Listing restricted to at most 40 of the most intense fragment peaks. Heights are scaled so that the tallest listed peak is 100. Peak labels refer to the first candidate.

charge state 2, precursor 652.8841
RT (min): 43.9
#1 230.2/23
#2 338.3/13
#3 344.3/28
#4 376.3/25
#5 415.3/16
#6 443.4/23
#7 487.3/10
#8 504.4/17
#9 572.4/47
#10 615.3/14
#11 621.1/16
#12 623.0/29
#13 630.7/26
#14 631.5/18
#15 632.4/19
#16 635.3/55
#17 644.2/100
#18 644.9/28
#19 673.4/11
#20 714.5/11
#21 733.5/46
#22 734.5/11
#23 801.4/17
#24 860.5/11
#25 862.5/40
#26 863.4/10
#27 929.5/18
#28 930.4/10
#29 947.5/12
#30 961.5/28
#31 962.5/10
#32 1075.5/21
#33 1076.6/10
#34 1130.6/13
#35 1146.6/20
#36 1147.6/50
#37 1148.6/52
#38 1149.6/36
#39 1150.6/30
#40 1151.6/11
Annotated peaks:
ion	m/z
b1	344.3
y1	376.3
a2	415.3
b2	443.4
y2-NH3	487.3
y2	504.4
b3	572.4
y3-NH3	615.3
y3	632.4
precursor-H2O²⁺	644.2
b4	673.4
y4	733.5
y4 M+1	734.5
b5	801.4
y5	862.5
y5 M+1	863.4
b6	929.5
b6 M+1	930.4
y6	961.5
y6 M+1	962.5
First choice: [TMT6plex]-NVETQQK[TMT6plex] [high, 99%]
Modified residues: a TMT 6/10/11-plex tag on the N-terminus and a TMT 6/10/11-plex tag on K7 | Elemental formula: C50[13C]8H99N13[15N]2O18 | Calculated mass: 1303.7502 Da | Mass error: +2.7 ppm | Cleavages seen: 6 of 6 | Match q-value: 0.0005 | Protein match: CCAAT/enhancer-binding protein alpha (CEBPA, P49715) | Protein positions: 307-313 | Organism: Homo sapiens

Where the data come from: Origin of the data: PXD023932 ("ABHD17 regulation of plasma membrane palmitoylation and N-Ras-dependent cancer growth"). Source species: Homo sapiens. Recorded for this sample: strain: OCI-AML3; material: cells. Proteins were digested with trypsin. Spectra were acquired by CID fragmentation. The fragment scans are low resolution (about ±0.5 m/z).